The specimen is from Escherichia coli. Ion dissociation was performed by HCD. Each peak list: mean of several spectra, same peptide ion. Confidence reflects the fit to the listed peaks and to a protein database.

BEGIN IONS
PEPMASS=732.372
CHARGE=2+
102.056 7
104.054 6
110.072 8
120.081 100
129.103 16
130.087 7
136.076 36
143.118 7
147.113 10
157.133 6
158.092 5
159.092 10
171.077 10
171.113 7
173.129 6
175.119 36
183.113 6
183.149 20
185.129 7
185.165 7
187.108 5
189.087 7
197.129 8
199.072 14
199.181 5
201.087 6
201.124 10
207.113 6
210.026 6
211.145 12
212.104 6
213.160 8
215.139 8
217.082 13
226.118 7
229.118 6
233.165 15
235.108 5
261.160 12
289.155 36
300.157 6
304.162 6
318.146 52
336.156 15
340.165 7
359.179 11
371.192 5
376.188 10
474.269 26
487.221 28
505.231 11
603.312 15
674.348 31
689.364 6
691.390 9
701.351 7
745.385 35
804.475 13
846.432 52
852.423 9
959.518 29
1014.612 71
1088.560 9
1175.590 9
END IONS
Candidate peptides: {"[Formyl]-FLSELTAAEGLER": "90%", "FLS[Formyl]ELTAAEGLER": "5%"}
Elemental formula: C64H102N16O23
Cleavages seen: 10 of 12
Protein: 2-oxoglutarate dehydrogenase E1 component (sucA, P0AFG3)
Position in protein: 203-215
Protein's organism: Escherichia coli
Order not fixed by the main ion series: F1-L2, G10-L11
Assigned peaks (first sequence):
imm E 102.056
imm F 120.081
int GL-CO 143.118
y1-NH3+ 158.092
int GL 171.113
int LS-CO 173.129
y1+ 175.119
int LS-H2O 183.113
int SE-CO 189.087
int LT-H2O 197.129
int SE-H2O 199.072
int AE 201.087
int LS 201.124
int LT 215.139
int SE 217.082
a2+ 261.160
b2+ 289.155
int EGL 300.157
y2+ 304.162
int AEGL 371.192
b3+ 376.188
y4+ 474.269
b4-H2O+ 487.221
b4+ 505.231
y5+ 603.312
y6+ 674.348
b6-H2O+ 701.351
y7+ 745.385
y8+ 846.432
y9+ 959.518
y10+ 1088.560
y11+ 1175.590